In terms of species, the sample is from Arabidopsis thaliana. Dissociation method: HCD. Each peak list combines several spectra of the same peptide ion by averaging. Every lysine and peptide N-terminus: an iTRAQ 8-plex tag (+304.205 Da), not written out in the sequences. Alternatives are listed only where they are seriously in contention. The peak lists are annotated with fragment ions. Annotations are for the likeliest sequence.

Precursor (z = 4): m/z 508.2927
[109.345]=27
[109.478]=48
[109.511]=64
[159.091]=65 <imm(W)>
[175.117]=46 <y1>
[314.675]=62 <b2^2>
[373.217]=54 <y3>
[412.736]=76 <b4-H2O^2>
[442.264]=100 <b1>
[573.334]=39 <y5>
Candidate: HWITINQLFTVPTR (high)
Calculated monoisotopic mass: 2029.1416 Da | Order not fixed by the main ion series: I3-F9, T10-V11, P12-T13